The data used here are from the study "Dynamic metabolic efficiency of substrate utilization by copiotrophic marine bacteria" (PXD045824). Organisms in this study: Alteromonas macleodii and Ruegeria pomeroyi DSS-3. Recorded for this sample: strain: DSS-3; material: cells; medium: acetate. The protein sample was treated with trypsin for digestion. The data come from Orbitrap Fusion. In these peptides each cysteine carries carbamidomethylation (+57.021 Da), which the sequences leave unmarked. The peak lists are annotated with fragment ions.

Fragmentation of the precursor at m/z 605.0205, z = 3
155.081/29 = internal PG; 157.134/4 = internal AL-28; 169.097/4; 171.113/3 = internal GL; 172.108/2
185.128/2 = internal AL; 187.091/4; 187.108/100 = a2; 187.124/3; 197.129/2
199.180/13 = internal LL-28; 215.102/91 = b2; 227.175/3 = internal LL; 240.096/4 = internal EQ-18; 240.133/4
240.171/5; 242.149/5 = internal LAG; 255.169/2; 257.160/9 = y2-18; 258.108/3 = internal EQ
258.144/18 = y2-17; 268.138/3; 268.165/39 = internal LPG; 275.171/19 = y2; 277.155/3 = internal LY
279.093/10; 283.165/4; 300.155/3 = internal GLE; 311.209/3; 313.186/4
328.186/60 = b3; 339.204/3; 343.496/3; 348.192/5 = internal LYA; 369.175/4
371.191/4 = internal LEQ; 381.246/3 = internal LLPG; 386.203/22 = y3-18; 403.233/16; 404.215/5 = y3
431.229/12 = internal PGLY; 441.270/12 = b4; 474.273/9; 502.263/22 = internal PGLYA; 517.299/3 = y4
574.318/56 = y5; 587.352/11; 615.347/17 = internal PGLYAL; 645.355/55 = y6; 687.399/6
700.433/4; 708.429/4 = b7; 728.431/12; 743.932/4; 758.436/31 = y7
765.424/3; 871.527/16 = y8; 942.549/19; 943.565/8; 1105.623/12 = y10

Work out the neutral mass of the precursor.
1812.040 Da, where the mass equals 3 times (m/z − 1.00728).

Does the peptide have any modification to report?
None to report.

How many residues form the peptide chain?
The peptide has 17 residues.

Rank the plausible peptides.
1. DVLLPGLYALLAGLEQK (0.99)